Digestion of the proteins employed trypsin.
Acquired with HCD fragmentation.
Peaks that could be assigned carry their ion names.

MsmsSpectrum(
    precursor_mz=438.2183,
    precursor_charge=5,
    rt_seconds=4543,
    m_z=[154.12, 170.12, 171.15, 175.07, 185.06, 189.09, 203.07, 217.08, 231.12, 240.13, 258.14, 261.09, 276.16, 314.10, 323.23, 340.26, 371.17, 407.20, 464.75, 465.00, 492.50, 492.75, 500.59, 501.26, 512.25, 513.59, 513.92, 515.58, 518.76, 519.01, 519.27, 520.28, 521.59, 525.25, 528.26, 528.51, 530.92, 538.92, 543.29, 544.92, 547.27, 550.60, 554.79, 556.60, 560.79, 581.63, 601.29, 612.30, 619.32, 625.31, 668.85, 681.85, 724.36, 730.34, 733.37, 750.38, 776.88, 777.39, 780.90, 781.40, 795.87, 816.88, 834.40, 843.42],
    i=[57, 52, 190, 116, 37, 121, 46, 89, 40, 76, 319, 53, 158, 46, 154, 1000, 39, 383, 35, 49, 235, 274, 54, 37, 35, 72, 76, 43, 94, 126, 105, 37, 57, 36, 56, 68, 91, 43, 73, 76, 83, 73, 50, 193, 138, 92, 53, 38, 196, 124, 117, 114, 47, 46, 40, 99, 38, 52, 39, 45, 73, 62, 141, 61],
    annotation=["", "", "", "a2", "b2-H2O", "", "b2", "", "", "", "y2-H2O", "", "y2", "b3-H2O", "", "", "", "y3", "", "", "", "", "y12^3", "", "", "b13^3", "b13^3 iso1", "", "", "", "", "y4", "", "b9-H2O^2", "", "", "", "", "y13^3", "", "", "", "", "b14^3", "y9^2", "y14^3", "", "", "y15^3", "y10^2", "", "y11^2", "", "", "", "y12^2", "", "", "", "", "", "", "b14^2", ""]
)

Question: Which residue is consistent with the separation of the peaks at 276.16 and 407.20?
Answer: For a gap of 131.04, the match is methionine (M), with residue mass 131.04.

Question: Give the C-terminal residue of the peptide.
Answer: Lysine (K)

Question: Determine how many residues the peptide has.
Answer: It has 18 residues.

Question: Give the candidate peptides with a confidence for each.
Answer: DSELDKHLESRVEEIMEK [0.99]

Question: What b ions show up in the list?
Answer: b2, b13 and b14.

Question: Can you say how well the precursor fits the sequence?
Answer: Expected m/z 438.2178; deviation +1.2 ppm.

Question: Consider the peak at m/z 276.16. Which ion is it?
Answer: The peak at m/z 276.16 is y2: the last 2 residues (EK), charge 1+.

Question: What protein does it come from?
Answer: Protein phosphatase 1B (PPM1B, O75688), residues 309 to 326.